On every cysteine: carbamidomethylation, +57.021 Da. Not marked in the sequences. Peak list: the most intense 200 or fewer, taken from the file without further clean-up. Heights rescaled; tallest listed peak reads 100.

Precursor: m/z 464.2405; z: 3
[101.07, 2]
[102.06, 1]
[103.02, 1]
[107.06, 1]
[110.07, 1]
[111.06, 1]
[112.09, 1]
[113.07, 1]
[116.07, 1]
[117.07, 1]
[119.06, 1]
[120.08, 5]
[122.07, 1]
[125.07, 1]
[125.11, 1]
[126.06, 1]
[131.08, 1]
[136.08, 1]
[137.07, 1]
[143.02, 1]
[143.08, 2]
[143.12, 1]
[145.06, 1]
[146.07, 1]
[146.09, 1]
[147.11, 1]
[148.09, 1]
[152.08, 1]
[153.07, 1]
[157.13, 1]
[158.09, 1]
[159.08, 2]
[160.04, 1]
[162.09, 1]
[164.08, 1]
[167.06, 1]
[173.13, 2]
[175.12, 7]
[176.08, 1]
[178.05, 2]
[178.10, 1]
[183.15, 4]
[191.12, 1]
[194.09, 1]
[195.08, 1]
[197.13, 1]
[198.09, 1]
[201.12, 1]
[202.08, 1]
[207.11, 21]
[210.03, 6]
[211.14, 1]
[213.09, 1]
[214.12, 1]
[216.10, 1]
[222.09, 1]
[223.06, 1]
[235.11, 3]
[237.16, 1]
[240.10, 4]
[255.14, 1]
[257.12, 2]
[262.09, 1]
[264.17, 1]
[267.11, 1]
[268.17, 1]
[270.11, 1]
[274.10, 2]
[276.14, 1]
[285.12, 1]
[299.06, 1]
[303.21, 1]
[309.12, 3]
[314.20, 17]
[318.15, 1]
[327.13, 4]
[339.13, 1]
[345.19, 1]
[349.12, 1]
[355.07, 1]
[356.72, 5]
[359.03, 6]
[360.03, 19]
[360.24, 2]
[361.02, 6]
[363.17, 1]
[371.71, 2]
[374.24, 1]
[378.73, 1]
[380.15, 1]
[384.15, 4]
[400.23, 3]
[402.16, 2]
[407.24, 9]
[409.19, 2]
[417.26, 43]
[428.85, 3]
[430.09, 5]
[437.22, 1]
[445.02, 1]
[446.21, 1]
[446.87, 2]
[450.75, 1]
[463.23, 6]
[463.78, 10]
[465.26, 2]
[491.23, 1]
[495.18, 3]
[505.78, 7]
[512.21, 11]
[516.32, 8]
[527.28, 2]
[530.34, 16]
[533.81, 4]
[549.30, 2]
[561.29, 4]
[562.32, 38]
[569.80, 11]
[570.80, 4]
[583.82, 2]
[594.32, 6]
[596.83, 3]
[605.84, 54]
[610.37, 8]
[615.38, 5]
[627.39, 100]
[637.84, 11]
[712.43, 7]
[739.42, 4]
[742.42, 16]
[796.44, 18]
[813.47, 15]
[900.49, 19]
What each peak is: {"175.12": "y_1", "303.21": "y_2", "360.24": "y_3", "417.26": "y_4", "530.34": "y_5", "627.39": "y_6", "314.20": "y_6^2", "742.42": "y_7", "371.71": "y_7^2", "813.47": "y_8", "900.49": "y_9", "450.75": "y_9^2", "235.11": "b_2", "363.17": "b_3", "158.09": "y_1-17", "400.23": "y_4-17", "610.37": "y_6-17", "505.78": "y_10-18^2", "569.80": "y_11-18^2", "207.11": "a_2", "131.08": "internal-SA-28", "159.08": "internal-SA", "183.15": "internal-PI-28", "198.09": "internal-QS-18", "211.14": "internal-PI", "213.09": "internal-DP", "216.10": "internal-QS", "257.12": "internal-QQ", "268.17": "internal-PIG", "274.10": "internal-SAD", "276.14": "internal-FQ", "402.16": "internal-QSAD", "101.07": "immonium Q", "112.09": "immonium R-17", "120.08": "immonium F"}
ID: SFQQSADPIGGKR
Reliability: 0.99
Calculated monoisotopic mass: 1389.7001 Da
Precursor error: -0.3 ppm
Cleavages seen: 11 of 12
Source protein: DUF676 domain-containing protein (CHLRE_05g233850v5, A0A2K3DRS6)
Taxon: Chlamydomonas reinhardtii
Measured neutral mass: 1389.700 Da

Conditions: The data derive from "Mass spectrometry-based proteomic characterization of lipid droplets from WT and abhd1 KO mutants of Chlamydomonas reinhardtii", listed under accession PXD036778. Material from Chlamydomonas reinhardtii was analysed. Lipid droplets were isolated from nitrogen-starved Chlamydomonas reinhardtii wild type and two abhd1 insertional knockout mutants. Label-free proteomics compares the LD protein composition between the mutants and wild type, with three replicates each. The protease here was trypsin. The instrument used was Q Exactive HF.